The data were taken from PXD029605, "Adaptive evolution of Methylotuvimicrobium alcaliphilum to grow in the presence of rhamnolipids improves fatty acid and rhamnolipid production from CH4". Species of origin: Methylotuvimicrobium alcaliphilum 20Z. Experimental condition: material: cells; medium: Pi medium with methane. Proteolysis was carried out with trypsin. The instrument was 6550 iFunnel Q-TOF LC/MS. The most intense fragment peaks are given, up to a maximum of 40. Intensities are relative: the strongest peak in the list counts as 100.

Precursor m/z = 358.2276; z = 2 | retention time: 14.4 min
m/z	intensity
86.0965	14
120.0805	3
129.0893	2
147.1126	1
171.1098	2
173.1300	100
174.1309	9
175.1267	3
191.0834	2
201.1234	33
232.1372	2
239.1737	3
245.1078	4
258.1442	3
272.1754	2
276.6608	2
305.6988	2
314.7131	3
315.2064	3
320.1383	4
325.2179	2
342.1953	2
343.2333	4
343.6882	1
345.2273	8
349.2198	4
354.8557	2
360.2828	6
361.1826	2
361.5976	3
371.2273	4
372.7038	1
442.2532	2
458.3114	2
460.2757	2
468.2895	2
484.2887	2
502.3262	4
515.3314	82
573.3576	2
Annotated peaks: y2 +GR 232.14, y3 +I 345.23, y4 +L 458.31, y5 +G 515.33, y6²⁺ +I 314.71, b2 +SI 201.12, b3 +G 258.14, b4 +L 371.23, a2 173.13, a4 343.23, parent-H2O²⁺ 349.22, imm(L/I) 86.10, a2 iso1 174.13
Ranking:
1) SIGLIGR (90%)
Mods: none
Monoisotopic mass: 714.4388 Da
Mass error: +2.5 ppm
Matched intensity: 80%
Backbone bonds with an ion: 5 of 6
Taxon: Methylotuvimicrobium alcaliphilum
Observed mass: 714.441 Da